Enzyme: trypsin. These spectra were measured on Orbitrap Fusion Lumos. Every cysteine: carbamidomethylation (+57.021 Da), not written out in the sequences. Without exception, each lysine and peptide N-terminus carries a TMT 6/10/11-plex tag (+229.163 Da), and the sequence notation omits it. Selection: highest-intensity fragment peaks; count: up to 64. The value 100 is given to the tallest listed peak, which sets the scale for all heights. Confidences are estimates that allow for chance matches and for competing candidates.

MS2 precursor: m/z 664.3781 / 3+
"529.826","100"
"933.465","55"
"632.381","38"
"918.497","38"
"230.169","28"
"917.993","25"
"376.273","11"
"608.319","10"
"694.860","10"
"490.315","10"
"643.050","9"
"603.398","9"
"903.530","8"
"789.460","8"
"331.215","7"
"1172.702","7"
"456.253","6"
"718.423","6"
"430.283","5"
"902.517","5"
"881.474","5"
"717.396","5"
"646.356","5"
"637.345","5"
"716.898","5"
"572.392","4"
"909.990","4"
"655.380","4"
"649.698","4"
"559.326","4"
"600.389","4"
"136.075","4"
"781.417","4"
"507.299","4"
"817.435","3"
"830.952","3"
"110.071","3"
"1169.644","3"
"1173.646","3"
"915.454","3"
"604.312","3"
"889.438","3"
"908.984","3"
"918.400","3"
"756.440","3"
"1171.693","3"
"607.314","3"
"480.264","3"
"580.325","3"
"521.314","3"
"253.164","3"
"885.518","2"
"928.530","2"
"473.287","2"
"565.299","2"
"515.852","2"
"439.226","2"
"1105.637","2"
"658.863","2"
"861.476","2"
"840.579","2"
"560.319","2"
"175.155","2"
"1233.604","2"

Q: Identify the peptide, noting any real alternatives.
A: TVESATDIRADINK, 99%

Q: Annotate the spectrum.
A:
whole tag	230.169
b1	331.215
y1	376.273
b2	430.283
internal DIRA	456.253
y6 2+	473.287
y2	490.315
y7-NH3 2+	521.314
y7 2+	529.826
b3	559.326
y3	603.398
b10 2+	637.345
b4	646.356
b11 2+	694.860
y11 2+	716.898
b5	717.396
y4	718.423
y12 2+	781.417
y5	789.460
y13 2+	830.952
b7-H2O	915.454
y6-NH3	928.530
b7	933.465

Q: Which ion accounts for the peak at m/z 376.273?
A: The annotation at m/z 376.273 is y1, which stands for the last residue (K), charge 1+.

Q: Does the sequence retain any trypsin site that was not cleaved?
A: Number missed: 1, directly after R9.